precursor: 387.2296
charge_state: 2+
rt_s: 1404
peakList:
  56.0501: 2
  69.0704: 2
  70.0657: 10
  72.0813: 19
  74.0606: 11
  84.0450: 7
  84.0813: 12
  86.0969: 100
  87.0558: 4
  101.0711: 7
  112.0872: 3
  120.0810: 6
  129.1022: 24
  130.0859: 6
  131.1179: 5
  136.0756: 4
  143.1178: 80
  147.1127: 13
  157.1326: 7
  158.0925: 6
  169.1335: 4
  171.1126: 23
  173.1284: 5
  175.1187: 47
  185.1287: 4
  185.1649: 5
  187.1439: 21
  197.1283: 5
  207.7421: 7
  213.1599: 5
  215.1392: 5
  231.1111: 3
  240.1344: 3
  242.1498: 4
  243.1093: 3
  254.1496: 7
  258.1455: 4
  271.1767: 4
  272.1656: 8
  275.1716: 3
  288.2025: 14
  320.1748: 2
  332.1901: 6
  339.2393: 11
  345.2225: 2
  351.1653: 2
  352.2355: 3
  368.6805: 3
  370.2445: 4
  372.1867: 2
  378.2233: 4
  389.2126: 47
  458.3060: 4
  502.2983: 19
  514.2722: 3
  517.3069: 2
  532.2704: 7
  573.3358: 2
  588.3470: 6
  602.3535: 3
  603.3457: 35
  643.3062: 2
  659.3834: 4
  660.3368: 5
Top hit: GLTIGGQK
Confidence: 99%
Mods: none
Theoretical neutral mass: 772.4443 Da
Precursor error: +0.4 ppm
Matched intensity: 64%
Bonds covered: 6 of 7
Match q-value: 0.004
Residues the ladder does not order: G1-L2
Ions assigned: y1 147.1127, y2 275.1716, y3 332.1901, y4 389.2126, y5 502.2983, y6 603.3457, b2 171.1126, y1-H2O 129.1022, y1-NH3 130.0859, y2-NH3 258.1455, y4-NH3 372.1867, b3-H2O 254.1496, a2 143.1178, p-H2O²⁺ 378.2233, LT-CO internal 187.1439, LT-H2O internal 197.1283, LT internal 215.1392, GGQ internal 243.1093, Imm-T 74.0606, Imm-Q-NH3 84.0450, Imm-K-NH3 84.0813, Imm-L/I 86.0969, Imm-Q 101.0711

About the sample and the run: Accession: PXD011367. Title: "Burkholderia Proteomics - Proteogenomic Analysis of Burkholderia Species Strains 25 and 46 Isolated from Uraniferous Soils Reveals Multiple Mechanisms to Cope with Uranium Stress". Source organism: Burkholderia sp. H5.7(2011). Experimental condition: strain: SRS-46; genome: SAMN08567954; material: cells; treatment: uranyl nitrate; dose: 1000 µM uranium; time: 1 day; medium: 4 M medium with 0.04% yeast extract. Proteolytic enzyme: trypsin. Tandem mass spectra were obtained on Q Exactive.